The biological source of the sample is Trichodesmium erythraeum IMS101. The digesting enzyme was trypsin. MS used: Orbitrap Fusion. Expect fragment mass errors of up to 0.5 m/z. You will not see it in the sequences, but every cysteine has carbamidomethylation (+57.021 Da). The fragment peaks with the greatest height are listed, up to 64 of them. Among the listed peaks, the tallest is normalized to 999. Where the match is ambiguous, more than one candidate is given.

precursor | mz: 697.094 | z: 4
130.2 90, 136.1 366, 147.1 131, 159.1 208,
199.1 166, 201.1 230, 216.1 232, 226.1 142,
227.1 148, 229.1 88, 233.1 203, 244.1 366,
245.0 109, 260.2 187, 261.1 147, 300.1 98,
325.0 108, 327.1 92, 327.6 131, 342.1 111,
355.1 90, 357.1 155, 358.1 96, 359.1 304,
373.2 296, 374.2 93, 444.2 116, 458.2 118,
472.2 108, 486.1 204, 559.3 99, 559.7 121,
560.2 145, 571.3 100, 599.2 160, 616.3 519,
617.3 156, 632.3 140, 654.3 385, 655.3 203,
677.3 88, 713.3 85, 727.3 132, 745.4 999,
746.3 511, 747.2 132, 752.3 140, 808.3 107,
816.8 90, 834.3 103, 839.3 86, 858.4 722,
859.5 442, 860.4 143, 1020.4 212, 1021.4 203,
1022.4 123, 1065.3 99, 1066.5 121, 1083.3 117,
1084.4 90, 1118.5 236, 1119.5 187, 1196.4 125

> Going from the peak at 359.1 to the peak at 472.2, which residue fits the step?
A difference of 113.1 is observed; it matches leucine or isoleucine (L/I), residue mass 113.1.

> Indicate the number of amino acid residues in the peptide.
23 residues.

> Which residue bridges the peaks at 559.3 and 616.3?
A residue mass of 57.0, that of glycine (G), matches the observed gap of 57.0.

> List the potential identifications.
NEDILDEHEKLSEDPYIEGWLLK (99%)

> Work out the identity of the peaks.
- 136.1: immonium Y
- 147.1: y1
- 159.1: immonium W
- 216.1: a2
- 226.1: b2-H2O
- 244.1: b2
- 260.2: y2
- 359.1: b3
- 373.2: y3 or y6++
- 472.2: b4
- 559.3: y4
- 559.7: y9++
- 616.3: y5
- 617.3: y5 iso1
- 745.4: y6
- 746.3: y6 iso1
- 834.3: b14++
- 858.4: y7
- 859.5: y7 iso1
- 1118.5: y9
- 1119.5: y9 iso1

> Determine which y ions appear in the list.
y1, y2, y4, y5, y6, y7 and y9.

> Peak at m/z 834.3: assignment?
m/z 834.3: b14++, the first 14 residues (NEDILDEHEKLSED), charge 2+.

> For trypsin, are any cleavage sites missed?
Missed cleavages: 1; C-terminal to K10.

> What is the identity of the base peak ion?
Peak at m/z 745.4, assigned y6: the last 6 residues (EGWLLK), charge 1+.